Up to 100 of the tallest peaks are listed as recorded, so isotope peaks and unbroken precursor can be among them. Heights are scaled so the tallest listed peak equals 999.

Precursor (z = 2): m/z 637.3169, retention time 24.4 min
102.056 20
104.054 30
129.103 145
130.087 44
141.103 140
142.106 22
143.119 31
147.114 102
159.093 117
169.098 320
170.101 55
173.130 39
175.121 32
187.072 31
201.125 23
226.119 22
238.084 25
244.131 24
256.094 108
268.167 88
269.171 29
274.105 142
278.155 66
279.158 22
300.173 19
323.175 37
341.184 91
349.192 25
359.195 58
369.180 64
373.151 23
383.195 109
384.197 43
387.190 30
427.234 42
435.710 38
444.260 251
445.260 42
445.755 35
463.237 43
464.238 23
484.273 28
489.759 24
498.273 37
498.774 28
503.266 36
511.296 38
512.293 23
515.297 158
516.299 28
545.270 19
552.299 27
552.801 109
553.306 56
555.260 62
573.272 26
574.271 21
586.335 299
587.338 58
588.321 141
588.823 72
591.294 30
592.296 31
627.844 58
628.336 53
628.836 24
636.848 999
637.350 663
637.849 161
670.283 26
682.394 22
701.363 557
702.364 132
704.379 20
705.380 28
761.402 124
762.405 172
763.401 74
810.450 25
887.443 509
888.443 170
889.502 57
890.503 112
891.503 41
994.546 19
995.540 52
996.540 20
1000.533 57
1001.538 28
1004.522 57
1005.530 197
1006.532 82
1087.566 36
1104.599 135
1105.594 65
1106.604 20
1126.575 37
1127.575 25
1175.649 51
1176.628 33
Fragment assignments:
175.121	y(1)
444.260	y(4)
515.297	y(5)
586.335	y(6)
701.363	y(7)
887.443	y(8)
1000.533	y(9)
1087.566	y(10)
187.072	b(2)
274.105	b(3)
387.190	b(4)
573.272	b(5)
427.234	y(4)-17
498.273	y(5)-17
435.710	y(8)-17^2+
1126.575	y(11)-18
256.094	b(3)-18
369.180	b(4)-18
555.260	b(5)-18
670.283	b(6)-18
102.056	a(1)
359.195	a(4)
141.103	int AP-28
169.098	int AP
173.130	int SL-28
201.125	int SL
300.173	int LW
341.184	int APAT
373.151	int WDA
159.093	W immonium
142.106	int AP-28 M+1
170.101	int AP M+1
445.260	y(4) M+1
516.299	y(5) M+1
587.338	y(6) M+1
702.364	y(7) M+1
888.443	y(8) M+1
1001.538	y(9) M+1
1127.575	y(11)-18 M+1
Best hit: EGSLWDAAPATR (confidence 0.99)
Mods: none; Formula: C55H84N16O19; Calculated mass: 1272.6099 Da; Share of listed intensity explained: 44%; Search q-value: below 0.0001; Protein match: Polyamine ABC transporter ATP-binding protein (C3Y92_05455, A0A4P6HI47); Residues: 81-92; Measured neutral mass: 1272.619 Da

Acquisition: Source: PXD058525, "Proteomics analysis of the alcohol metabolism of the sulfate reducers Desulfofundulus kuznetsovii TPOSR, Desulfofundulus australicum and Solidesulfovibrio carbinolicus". Recorded for this sample: material: cells; genotype: wild type; treatment: electron donor: ethanol; dose: 20 mM; medium: sulfate basal medium with cobalt and vitamin B12; time: mid-exponential phase. Cleaved with trypsin. Note that the data were acquired on Orbitrap Exploris 480 with HCD fragmentation.